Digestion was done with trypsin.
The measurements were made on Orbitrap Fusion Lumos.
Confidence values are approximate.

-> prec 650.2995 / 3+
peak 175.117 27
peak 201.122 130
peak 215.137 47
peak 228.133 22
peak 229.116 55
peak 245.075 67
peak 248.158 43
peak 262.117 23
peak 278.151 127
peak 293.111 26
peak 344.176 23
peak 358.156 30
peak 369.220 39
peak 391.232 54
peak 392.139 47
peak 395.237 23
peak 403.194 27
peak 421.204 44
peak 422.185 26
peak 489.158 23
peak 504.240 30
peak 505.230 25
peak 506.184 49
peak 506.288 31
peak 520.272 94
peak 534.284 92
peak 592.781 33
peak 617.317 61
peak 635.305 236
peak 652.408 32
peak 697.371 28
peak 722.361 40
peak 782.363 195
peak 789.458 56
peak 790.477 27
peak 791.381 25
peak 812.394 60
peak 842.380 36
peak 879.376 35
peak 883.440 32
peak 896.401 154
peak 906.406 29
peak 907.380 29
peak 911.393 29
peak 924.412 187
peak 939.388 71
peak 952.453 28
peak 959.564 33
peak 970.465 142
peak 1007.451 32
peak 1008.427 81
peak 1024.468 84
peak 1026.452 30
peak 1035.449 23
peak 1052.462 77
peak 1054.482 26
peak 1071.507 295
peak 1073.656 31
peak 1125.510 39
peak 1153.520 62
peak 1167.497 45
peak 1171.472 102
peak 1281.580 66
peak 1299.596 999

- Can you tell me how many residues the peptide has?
  16 residues in total.

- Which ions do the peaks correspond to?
  278.151 y2+ | 391.232 y3+ | 520.272 y4+ | 782.363 y6+ | 896.401 y7+ | 421.204 b3+ | 534.284 b4+ | 722.361 b6+ | 924.412 b8+ | 1167.497 b10+ | 879.376 y7-NH3+ | 1008.427 y8-NH3+ | 403.194 b3-H2O+ | 617.317 b5-H2O+ | 791.381 b7-H2O+ | 906.406 b8-H2O+ | 1035.449 b9-H2O+ | 506.288 a4+ | 344.176 internal ELT | 358.156 internal DEI | 392.139 internal FDE | 506.184 internal DENF

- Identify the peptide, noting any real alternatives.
  KYELTSSDENFDEIMK
Posterior probability: 99%

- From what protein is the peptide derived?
  Fatty acid-binding protein, muscle (g.19234, A0A1B6FBH7, Cuerna arida), residues 41 to 56.